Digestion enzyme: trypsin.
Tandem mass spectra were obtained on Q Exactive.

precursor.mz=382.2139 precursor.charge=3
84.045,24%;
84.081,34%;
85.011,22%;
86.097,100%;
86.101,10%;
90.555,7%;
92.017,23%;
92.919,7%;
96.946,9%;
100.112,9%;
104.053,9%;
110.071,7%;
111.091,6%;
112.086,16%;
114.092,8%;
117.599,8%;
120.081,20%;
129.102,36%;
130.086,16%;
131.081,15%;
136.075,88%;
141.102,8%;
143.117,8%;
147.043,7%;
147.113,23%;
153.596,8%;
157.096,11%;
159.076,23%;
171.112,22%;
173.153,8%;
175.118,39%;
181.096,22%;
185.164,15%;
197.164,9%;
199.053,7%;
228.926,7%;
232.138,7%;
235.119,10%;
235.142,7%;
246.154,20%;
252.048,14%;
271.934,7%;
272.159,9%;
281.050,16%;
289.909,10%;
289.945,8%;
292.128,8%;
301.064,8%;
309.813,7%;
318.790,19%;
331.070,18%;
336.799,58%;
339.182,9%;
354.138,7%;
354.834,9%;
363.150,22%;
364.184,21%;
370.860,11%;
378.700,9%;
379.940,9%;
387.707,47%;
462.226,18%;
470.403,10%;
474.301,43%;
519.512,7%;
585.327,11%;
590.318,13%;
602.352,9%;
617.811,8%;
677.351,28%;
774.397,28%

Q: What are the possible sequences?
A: TGLVPSKSEAR [99%]

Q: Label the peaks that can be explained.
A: imm(E-18) = 84.045; imm(K-17) = 84.081; imm(L/I) = 86.097; imm(R-17) = 112.086; a2 = 131.081; b2 = 159.076; y1 = 175.118; y2 = 246.154; b3 = 272.159; y6^2+ = 339.182; y7-18^2+ = 378.700; y7^2+ = 387.707; y4 = 462.226; y5 = 590.318; y6 = 677.351; y7 = 774.397

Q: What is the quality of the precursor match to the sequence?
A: The calculated m/z equals 382.2155; accordingly, the error equals -4.3 ppm.

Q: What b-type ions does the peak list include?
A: b2 and b3.

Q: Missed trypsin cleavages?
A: 1, namely after K7.